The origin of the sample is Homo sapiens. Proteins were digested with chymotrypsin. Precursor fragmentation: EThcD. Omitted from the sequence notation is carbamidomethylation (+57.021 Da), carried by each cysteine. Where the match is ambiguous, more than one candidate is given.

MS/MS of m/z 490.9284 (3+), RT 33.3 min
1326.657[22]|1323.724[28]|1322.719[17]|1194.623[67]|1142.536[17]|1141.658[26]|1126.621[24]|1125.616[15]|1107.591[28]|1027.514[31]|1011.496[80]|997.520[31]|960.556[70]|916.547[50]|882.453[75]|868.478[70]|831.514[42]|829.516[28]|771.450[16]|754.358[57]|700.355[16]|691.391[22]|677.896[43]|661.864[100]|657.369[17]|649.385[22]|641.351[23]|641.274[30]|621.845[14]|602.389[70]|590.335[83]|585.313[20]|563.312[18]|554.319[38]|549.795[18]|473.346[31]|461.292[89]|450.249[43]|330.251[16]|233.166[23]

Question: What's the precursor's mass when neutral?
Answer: 1469.763 Da, obtained as 3 × (m/z − 1.00728).

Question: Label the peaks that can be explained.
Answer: 1027.514: y8 | 641.274: z5 | 754.358: z6 | 882.453: z7 | 1011.496: z8 | 1142.536: z9 | 1326.657: z11 | 330.251: c3 | 461.292: c4 | 590.335: c5 | 831.514: c7 | 960.556: c8 | 1107.591: c9 | 1194.623: c10 | 1322.719: c11 | 661.864: c11^2

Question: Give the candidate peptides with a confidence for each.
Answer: KAIMEKLEM[+15.9949]SKF, 0.99

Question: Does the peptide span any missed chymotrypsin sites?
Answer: Missed cleavages: 1; C-terminal to L7.

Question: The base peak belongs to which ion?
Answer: The peak at m/z 661.864 is c11^2: the first 11 residues (KAIMEKLEMSK), charge 2+.